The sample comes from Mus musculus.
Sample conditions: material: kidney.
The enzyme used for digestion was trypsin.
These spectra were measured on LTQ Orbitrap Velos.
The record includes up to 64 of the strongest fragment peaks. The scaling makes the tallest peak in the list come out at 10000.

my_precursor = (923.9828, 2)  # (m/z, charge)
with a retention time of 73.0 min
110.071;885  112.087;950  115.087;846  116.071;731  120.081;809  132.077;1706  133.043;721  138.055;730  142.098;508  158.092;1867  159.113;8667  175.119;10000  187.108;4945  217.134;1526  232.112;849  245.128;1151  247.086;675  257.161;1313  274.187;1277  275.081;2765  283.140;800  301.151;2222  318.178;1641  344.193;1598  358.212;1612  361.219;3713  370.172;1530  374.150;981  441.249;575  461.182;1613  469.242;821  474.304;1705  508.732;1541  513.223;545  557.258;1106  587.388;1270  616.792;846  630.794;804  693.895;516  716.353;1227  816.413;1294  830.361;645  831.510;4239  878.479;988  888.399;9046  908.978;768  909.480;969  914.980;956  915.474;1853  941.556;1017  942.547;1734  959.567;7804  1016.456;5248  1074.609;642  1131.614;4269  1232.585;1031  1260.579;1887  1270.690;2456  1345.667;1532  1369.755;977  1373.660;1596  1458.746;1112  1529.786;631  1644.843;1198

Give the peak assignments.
[(175.119, "y1"), (888.399, "b8"), (159.113, "a2"), (959.567, "y8"), (1016.456, "b9"), (187.108, "b2"), (1131.614, "y10"), (831.510, "y7"), (361.219, "y3"), (275.081, "int NC(cam)"), (1270.690, "y11-NH3"), (301.151, "b3"), (1260.579, "b11"), (158.092, "y1-NH3"), (915.474, "parent-NH3(2+)"), (942.547, "y8-NH3"), (474.304, "y4"), (461.182, "b4"), (358.212, "int PFL"), (344.193, "y3-NH3"), (1373.660, "b12"), (508.732, "b9(2+)"), (1345.667, "a12"), (217.134, "int PF-CO"), (257.161, "y2-NH3"), (274.187, "y2"), (587.388, "y5"), (716.353, "b6"), (245.128, "int PF"), (557.258, "b10(2+)"), (1232.585, "a11"), (941.556, "y8-H2O"), (374.150, "int VNC(cam)"), (1369.755, "y12-NH3"), (914.980, "parent-H2O(2+)"), (112.087, "R-NH3 immonium"), (120.081, "F immonium"), (630.794, "b11(2+)"), (283.140, "b3-H2O"), (133.043, "C(cam) immonium"), (247.086, "int NC(cam)-CO"), (1529.786, "y13-NH3"), (693.895, "y12(2+)")]

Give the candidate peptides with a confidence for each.
SVNC(cam)VRGDQPFLISVR
Confidence in the match: 99%

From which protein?
Low-density lipoprotein receptor-related protein 2 (Lrp2, A2ARV4), residues 1738 to 1753.